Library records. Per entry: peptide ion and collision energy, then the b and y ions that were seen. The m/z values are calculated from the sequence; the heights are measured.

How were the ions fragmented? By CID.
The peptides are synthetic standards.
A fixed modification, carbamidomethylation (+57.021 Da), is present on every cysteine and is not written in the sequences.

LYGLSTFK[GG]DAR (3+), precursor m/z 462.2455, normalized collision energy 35
1) 246.156 10 (y2)
2) 277.155 10 (b2)
3) 302.164 3 (y4^2+)
4) 334.176 2 (b3)
5) 361.183 4 (y3)
6) 375.698 4 (y5^2+)
7) 426.222 2 (y6^2+)
8) 447.260 2 (b4)
9) 469.738 4 (y7^2+)
10) 526.280 3 (y8^2+)
11) 554.791 100 (y9^2+)
12) 570.290 3 (b9^2+)
13) 603.321 4 (y4)
14) 636.323 15 (y10^2+)
15) 750.389 2 (y5)

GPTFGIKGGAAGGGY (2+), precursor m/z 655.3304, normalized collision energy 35
1) 239.103 14 (y2)
2) 256.129 9 (b3)
3) 296.124 7 (y3)
4) 353.146 19 (y4)
5) 403.198 8 (b4)
6) 408.224 2 (b9^2+)
7) 424.183 18 (y5)
8) 425.725 5 (y10^2+)
9) 454.235 2 (y11^2+)
10) 460.219 8 (b5)
11) 479.261 5 (b11^2+)
12) 495.220 9 (y6)
13) 507.772 2 (b12^2+)
14) 527.769 18 (y12^2+)
15) 536.283 12 (b13^2+)
16) 552.241 9 (y7)
17) 564.793 17 (b14^2+)
18) 573.303 48 (b6)
19) 578.293 8 (y13^2+)
20) 609.263 46 (y8)
21) 626.820 38 (y14^2+)
22) 701.398 23 (b7)
23) 737.358 95 (y9)
24) 758.420 7 (b8)
25) 815.441 12 (b9)
26) 850.442 33 (y10)
27) 886.478 38 (b10)
28) 907.463 100 (y11)
29) 957.515 60 (b11)
30) 1014.537 24 (b12)
31) 1054.532 40 (y12)
32) 1071.558 15 (b13)
33) 1128.580 11 (b14)
34) 1155.579 11 (y13)

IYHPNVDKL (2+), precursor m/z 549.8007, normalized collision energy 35
1) 260.197 3 (y2)
2) 277.155 2 (b2)
3) 375.224 1 (y3)
4) 411.727 24 (y7^2+)
5) 414.214 19 (b3)
6) 420.206 1 (b7^2+)
7) 474.292 2 (y4)
8) 484.253 24 (b8^2+)
9) 493.259 100 (y8^2+)
10) 511.266 2 (b4)
11) 685.388 19 (y6)
12) 724.378 4 (b6)
13) 822.447 7 (y7)
14) 839.405 10 (b7)
15) 967.500 1 (b8)

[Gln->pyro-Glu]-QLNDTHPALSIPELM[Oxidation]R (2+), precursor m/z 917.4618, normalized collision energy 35
1) 435.238 3 (y3)
2) 454.193 2 (b4)
3) 555.241 10 (b5)
4) 571.816 2 (y10^2+)
5) 640.345 4 (y11^2+)
6) 661.334 40 (y5)
7) 690.869 17 (y12^2+)
8) 692.300 46 (b6)
9) 748.382 1 (y13^2+)
10) 774.418 8 (y6)
11) 789.353 2 (b7)
12) 805.404 2 (y14^2+)
13) 860.390 11 (b8)
14) 861.450 25 (y7)
15) 973.474 21 (b9)
16) 974.534 17 (y8)
17) 1045.571 6 (y9)
18) 1060.506 8 (b10)
19) 1142.624 100 (y10)
20) 1173.590 20 (b11)
21) 1279.683 3 (y11)
22) 1399.685 5 (b13)
23) 1512.769 2 (b14)
24) 1659.805 2 (b15)

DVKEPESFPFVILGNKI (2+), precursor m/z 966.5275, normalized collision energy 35
1) 343.198 4 (b3)
2) 374.240 2 (y3)
3) 431.261 7 (y4)
4) 472.240 23 (b4)
5) 544.345 13 (y5)
6) 569.293 2 (b5)
7) 588.782 2 (b10^2+)
8) 617.863 3 (y11^2+)
9) 657.429 8 (y6)
10) 682.385 3 (y12^2+)
11) 694.858 2 (b12^2+)
12) 698.336 8 (b6)
13) 730.911 2 (y13^2+)
14) 751.401 7 (b13^2+)
15) 756.498 12 (y7)
16) 779.911 3 (b14^2+)
17) 785.368 7 (b7)
18) 795.432 8 (y14^2+)
19) 836.933 6 (b15^2+)
20) 859.480 20 (y15^2+)
21) 900.980 44 (b16^2+)
22) 903.566 6 (y8)
23) 909.014 100 (y16^2+)
24) 932.436 21 (b8)
25) 1000.619 31 (y9)
26) 1029.489 2 (b9)
27) 1147.687 7 (y10)
28) 1176.557 4 (b10)
29) 1234.719 9 (y11)
30) 1275.626 8 (b11)
31) 1363.762 2 (y12)
32) 1388.710 15 (b12)
33) 1460.815 91 (y13)
34) 1501.794 16 (b13)
35) 1558.815 5 (b14)
36) 1589.857 16 (y14)

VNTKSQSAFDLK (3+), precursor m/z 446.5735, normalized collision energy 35
1) 147.113 3 (y1)
2) 260.197 95 (y2)
3) 261.650 24 (y4^2+)
4) 265.650 12 (b5^2+)
5) 297.168 9 (y5^2+)
6) 315.166 7 (b3)
7) 329.680 29 (b6^2+)
8) 340.684 18 (y6^2+)
9) 373.196 23 (b7^2+)
10) 375.224 12 (y3)
11) 404.714 6 (y7^2+)
12) 408.714 58 (b8^2+)
13) 482.248 4 (b9^2+)
14) 512.277 6 (y9^2+)
15) 522.292 100 (y4)
16) 530.293 76 (b5)
17) 539.762 55 (b10^2+)
18) 593.329 50 (y5)
19) 596.304 4 (b11^2+)
20) 619.822 45 (y11^2+)
21) 658.352 12 (b6)
22) 680.361 64 (y6)
23) 745.384 4 (b7)
24) 816.421 4 (b8)
25) 895.452 1 (y8)

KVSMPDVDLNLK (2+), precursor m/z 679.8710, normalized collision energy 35
1) 228.171 5 (b2)
2) 260.197 2 (y2)
3) 315.203 2 (b3)
4) 374.240 4 (y3)
5) 446.243 20 (b4)
6) 457.253 3 (y8^2+)
7) 487.324 36 (y4)
8) 522.773 2 (y9^2+)
9) 602.351 9 (y5)
10) 606.818 4 (b11^2+)
11) 615.824 2 (y11^2+)
12) 658.323 14 (b6)
13) 701.419 17 (y6)
14) 757.391 5 (b7)
15) 816.446 2 (y7)
16) 872.418 28 (b8)
17) 913.499 100 (y8)
18) 985.502 6 (b9)
19) 1044.539 10 (y9)
20) 1099.545 8 (b10)
21) 1131.571 65 (y10)
22) 1212.629 10 (b11)
23) 1230.640 27 (y11)